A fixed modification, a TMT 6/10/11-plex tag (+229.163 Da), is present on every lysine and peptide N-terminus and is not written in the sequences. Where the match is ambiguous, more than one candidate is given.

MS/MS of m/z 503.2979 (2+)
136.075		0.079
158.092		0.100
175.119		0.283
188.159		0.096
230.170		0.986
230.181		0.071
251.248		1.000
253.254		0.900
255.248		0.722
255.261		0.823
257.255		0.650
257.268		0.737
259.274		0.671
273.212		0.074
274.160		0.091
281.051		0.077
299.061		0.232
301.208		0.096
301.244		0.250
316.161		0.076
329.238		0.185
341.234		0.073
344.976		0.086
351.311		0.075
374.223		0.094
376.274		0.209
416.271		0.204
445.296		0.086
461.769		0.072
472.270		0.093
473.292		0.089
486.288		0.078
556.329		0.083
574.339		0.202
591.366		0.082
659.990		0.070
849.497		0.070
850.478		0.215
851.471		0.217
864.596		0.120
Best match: GSVTVTGR
Conf.: fairly confident
Molecular formula: C39[13C]4H77N12[15N]O14; Calculated monoisotopic mass: 1004.5817 Da; Precursor error: -0.5 ppm; Backbone bonds with an ion: 4 of 7; Neutral mass: 1004.581 Da; Stretches of unproven order: G1-S2, V5-G7
Identified fragments:
158.09 y1-NH3
175.12 y1
230.17 cleaved tag
316.16 y3-NH3
374.22 b2
445.30 a3
473.29 b3
556.33 b4-H2O
574.34 b4

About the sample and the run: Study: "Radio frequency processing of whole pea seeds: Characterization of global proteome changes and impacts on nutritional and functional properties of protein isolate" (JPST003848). The sample was obtained from Lathyrus oleraceus subsp. oleraceus. Conditions of this sample: material: seed protein isolate. Digestion: trypsin. Tandem mass spectra were obtained on Q Exactive.